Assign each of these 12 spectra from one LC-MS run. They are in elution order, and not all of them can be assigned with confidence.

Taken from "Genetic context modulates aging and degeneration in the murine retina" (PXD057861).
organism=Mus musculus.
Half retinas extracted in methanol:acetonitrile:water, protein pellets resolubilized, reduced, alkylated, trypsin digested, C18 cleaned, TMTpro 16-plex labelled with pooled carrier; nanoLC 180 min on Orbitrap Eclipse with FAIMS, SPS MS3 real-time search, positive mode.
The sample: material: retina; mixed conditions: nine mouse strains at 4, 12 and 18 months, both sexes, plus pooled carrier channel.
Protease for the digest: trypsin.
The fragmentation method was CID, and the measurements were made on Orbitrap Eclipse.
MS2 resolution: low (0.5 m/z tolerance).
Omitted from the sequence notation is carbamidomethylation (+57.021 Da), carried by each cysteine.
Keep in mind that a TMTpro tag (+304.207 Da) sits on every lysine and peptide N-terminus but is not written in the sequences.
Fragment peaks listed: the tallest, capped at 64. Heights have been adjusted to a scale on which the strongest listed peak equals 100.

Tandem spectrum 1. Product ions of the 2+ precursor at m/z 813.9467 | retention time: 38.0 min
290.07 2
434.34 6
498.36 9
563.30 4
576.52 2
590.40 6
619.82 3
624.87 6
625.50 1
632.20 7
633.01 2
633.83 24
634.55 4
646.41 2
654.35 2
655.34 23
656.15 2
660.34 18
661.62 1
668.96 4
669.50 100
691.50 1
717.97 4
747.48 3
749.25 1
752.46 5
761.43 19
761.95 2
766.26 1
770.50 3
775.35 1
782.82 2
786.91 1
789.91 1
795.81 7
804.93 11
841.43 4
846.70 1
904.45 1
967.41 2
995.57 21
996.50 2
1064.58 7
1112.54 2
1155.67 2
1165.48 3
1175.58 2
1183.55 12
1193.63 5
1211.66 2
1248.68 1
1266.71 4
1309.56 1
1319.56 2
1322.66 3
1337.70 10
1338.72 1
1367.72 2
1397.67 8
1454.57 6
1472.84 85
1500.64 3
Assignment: EEKPSSAPSS
Confidence in the match: 0.99
Peak annotations: b7++ (669.50); b6++ (633.83); b3+ (995.57); b9++ (761.43); b7-H2O++ (660.34); parent-H2O++ (804.93); b7+ (1337.70); y7+ (632.20); b1+ (434.34); b5++ (590.40); y9+ (1193.63); b2+ (563.30); b8++ (717.97); b6+ (1266.71); y9-H2O+ (1175.58); y3+ (290.07); b3+ isotope (996.50); y7+ isotope (633.01); b7+ isotope (1338.72); b6-H2O+ (1248.68)

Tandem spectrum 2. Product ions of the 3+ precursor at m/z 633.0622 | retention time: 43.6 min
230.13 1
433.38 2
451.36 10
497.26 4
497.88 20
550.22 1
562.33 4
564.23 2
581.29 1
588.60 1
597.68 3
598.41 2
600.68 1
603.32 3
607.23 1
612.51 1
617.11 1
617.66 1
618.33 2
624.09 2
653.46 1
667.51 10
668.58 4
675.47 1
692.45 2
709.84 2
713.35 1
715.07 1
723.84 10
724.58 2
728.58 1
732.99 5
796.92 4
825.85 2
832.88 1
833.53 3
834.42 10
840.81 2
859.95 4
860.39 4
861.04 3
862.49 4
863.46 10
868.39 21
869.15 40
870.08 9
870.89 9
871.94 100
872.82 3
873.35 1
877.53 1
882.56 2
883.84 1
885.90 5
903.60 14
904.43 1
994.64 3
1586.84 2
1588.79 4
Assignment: QEKPNQIK
Confidence in the match: 0.99
Peak annotations: b3++ (497.88); y5+ (903.60); b6++ (667.51); b7++ or y7-H2O++ (723.84); y1+ (451.36); y7++ (732.99); b2+ (562.33); b5++ (603.32); b3+ (994.64); y5+ isotope (904.43)

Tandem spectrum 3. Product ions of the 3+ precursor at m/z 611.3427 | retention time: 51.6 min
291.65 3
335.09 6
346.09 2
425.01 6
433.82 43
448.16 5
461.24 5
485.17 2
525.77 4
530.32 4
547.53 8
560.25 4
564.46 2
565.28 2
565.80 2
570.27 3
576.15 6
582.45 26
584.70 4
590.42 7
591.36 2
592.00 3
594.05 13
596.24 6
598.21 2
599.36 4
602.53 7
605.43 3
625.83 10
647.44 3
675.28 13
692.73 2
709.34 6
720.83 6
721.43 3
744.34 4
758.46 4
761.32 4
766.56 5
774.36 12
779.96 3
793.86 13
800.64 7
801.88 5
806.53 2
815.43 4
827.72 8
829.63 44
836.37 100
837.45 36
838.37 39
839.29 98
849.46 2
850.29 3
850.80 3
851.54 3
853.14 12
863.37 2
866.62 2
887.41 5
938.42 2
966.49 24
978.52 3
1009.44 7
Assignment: SFGLGAEQRPPAAAR
Confidence in the match: 0.99
Peak annotations: b14++ (829.63); y8++ (433.82); y6+ (582.45); b7+ (966.49); b13++ (793.86); b9++ (625.83); b8++ (547.53); b4+ (709.34); b3+ (596.24); b5+ (766.56); y13++ (647.44); y8+ (866.62); y5+ (485.17)

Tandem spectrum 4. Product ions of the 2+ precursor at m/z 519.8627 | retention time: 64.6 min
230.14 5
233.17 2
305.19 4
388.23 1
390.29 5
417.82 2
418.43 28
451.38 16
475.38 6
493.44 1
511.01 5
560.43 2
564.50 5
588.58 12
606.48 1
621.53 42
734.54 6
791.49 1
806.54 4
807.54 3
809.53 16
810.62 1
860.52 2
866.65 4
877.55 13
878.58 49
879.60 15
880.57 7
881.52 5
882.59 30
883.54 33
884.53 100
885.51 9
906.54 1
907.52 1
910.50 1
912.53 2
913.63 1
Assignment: unidentified

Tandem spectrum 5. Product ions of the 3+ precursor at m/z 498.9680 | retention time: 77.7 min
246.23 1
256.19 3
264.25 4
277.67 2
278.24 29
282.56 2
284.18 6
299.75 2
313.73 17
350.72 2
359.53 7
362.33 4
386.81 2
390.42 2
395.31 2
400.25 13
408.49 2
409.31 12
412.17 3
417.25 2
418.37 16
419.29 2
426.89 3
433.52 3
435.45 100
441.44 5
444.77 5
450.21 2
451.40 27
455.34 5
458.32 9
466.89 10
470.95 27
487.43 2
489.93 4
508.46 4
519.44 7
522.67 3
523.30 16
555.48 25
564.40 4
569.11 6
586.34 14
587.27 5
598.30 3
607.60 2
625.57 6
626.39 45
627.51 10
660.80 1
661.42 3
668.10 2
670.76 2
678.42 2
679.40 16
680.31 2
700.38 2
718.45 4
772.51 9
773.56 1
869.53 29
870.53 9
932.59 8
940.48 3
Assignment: IHAPWQVLAR
Confidence in the match: 0.99
Peak annotations: y7++ (435.45); b3+ (626.39); b2++ (278.24); y7+ (869.53); y8++ (470.95); b2+ (555.48); b3++ (313.73); b1+ (418.37); y5+ (586.34); b3+ isotope (627.51); y4+ (458.32); y7+ isotope (870.53); y6+ (772.51); b6++ (519.44); b7++ (569.11); b8++ (625.57); b5++ (455.34); y5+ isotope (587.27); b4++ (362.33); y8+ (940.48); b1+ isotope (419.29); y6+ isotope (773.56)

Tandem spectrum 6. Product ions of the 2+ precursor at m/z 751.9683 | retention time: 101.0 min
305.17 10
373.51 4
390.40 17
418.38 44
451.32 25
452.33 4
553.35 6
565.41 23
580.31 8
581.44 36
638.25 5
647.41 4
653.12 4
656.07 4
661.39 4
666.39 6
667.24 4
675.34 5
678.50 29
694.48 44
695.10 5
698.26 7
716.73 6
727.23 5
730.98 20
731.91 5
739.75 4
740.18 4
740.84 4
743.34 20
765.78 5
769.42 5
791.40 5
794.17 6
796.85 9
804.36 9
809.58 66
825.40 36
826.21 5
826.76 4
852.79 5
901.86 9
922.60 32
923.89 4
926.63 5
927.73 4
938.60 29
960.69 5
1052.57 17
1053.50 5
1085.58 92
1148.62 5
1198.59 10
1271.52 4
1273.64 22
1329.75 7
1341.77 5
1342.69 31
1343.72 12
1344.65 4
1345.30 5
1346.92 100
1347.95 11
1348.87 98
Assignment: LFIGMVSK
Confidence in the match: 0.30
Not ruled out: LM(+15.99)ILFNK [0.25]; none of these [0.45]
Peak annotations (first sequence): y7+ (1085.58); b1+ (418.38); y5+ (825.40); b3+ (678.50); y6+ (938.60); y1+ (451.32); b2+ (565.41); b7+ (1052.57); a1+ (390.40); b7+ isotope (1053.50); y5+ isotope (826.21); y1+ isotope (452.33)

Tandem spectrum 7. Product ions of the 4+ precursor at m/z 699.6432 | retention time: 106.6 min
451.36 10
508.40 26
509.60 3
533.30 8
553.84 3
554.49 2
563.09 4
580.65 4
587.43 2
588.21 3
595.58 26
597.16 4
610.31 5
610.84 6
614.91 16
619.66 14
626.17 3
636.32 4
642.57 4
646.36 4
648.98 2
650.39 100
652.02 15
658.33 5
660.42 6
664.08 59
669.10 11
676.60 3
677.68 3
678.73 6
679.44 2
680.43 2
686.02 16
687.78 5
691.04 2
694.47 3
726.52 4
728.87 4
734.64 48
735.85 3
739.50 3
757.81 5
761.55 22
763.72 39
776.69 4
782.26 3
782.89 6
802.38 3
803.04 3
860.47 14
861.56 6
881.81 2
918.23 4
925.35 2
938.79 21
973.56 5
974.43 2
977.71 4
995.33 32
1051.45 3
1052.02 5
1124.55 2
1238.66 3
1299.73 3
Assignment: LLEASHAFEVSDTGNLIVSGK
Confidence in the match: 0.98
Peak annotations: b16++ (995.33); y3+ (595.58); y2+ (508.40); b15++ (938.79); b9++ (652.02); y1+ (451.36); b3+ (660.42); y2+ isotope (509.60); y4+ (694.47)

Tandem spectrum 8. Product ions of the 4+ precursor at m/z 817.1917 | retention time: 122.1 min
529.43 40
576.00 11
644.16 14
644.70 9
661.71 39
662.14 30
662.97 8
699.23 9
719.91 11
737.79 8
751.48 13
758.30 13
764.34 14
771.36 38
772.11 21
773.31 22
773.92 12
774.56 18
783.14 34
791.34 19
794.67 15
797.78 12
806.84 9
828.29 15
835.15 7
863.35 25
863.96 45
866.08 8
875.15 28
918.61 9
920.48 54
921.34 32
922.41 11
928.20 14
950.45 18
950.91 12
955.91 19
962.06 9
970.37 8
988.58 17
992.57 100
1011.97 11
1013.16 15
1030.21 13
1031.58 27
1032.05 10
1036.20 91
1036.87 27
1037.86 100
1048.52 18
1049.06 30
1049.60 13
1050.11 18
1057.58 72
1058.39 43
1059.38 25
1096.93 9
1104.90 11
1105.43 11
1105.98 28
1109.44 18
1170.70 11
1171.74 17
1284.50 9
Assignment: LCGETEDKLAQELIHFELQVER
Confidence in the match: 0.99
Peak annotations: y8+ (1057.58); y7+ (920.48); b10++ (863.96); y8+ isotope (1058.39); y8++ (529.43); y12++ or b8++ (771.36); b15+++ (783.14); y7+ isotope (921.34); b13++ (1049.06); y6+ (773.31); b7+ (1109.44); y21+++ (950.45); b4+ (764.34); y16+++ (758.30); y9+ (1170.70); b14++ (1105.43); b11-H2O++ (918.61); y18+++ (835.15)

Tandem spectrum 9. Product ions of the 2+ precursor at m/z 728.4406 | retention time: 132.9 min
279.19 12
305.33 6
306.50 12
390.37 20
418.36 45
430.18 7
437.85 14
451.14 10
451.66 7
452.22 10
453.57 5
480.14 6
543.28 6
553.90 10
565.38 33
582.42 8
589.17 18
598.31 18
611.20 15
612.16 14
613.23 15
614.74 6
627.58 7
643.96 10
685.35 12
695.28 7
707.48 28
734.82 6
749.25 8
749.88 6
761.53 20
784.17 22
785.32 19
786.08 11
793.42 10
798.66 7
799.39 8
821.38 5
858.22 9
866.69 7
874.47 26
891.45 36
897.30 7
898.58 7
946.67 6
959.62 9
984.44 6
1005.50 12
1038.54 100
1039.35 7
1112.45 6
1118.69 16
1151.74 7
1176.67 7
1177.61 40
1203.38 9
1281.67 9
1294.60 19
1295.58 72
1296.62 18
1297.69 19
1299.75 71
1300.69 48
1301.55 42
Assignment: IFPVLMLYR
Confidence in the match: 0.99
Peak annotations: y8+ (1038.54); b1+ (418.36); y7+ (891.45); b2+ (565.38); b5+ or y7-NH3+ (874.47); b4+ (761.53); a1+ (390.37); b7+ (1118.69); b6+ (1005.50); y3+ (451.14); b8+ (1281.67); y4+ (582.42); y5+ (695.28); y8+ isotope (1039.35)

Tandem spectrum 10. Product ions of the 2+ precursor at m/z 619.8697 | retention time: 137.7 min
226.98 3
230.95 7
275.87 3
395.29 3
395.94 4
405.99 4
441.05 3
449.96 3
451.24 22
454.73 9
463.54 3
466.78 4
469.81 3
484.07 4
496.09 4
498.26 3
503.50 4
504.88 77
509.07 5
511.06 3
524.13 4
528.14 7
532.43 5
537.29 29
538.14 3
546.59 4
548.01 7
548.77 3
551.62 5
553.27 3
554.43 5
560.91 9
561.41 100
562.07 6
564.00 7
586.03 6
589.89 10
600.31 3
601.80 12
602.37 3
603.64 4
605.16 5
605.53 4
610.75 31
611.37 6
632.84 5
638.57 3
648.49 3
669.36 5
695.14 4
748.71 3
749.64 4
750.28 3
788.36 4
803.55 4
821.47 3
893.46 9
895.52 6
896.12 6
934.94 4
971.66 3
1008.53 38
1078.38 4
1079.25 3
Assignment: unknown

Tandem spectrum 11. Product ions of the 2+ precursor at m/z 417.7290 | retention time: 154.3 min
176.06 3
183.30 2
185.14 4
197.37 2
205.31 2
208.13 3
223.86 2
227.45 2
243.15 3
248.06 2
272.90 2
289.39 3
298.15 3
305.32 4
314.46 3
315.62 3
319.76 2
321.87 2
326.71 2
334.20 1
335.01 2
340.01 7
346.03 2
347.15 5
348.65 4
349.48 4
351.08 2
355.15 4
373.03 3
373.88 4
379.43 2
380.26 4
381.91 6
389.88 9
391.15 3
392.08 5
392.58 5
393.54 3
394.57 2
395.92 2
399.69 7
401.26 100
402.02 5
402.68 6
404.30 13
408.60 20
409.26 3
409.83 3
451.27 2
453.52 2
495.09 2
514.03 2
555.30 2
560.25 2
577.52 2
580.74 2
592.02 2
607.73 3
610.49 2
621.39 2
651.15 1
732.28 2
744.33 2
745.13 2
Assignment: none found

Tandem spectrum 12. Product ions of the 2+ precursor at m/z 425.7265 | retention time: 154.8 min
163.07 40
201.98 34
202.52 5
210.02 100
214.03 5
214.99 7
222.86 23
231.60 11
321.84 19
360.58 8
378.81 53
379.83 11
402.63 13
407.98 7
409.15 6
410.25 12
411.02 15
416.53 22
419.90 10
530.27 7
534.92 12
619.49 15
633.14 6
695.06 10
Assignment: no confident match